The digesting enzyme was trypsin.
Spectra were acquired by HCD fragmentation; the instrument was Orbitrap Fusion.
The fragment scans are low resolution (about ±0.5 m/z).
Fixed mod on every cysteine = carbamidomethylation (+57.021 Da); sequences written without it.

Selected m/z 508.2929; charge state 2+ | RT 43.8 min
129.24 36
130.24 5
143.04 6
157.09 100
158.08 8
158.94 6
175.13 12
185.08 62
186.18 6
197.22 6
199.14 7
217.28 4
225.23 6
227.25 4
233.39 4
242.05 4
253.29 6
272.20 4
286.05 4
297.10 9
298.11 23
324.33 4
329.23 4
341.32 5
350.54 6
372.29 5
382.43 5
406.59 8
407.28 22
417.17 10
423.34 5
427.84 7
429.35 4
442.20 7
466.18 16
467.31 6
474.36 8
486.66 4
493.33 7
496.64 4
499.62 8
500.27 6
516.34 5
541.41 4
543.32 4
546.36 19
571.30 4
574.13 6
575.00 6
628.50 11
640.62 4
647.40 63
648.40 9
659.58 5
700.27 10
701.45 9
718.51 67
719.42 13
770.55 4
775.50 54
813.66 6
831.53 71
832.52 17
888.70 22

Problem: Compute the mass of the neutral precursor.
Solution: Subtract 1.00728 from the m/z and multiply the result by 2: 1014.571 Da.

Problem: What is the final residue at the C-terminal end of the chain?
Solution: Arginine (R)

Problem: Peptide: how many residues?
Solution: Peptide length = 9 residues.

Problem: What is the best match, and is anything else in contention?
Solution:
1. AILATEIER | very strong

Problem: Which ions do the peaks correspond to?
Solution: {"y1+": 175.13, "y3+": 417.17, "y4+": 546.36, "y5+": 647.40, "y6+": 718.51, "y7+": 831.53, "b2+": 185.08, "b3+": 298.11, "y6-H2O+": 700.27, "y7-H2O++": 407.28, "a2+": 157.09, "y5+ M+1": 648.40, "y6+ M+1": 719.42, "y7+ M+1": 832.52}

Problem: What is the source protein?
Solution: Signal recognition particle receptor FtsY (ftsY, A0AAX3W9C2), residues 258 to 266.

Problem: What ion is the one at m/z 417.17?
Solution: That peak, m/z 417.17, is y3+: the last 3 residues (IER), charge 1+.

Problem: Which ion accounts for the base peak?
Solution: The signal at m/z 157.09 is annotated a2+: the first 2 residues (AI), charge 1+, minus CO.

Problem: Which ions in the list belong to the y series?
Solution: y1, y3, y4, y5, y6 and y7.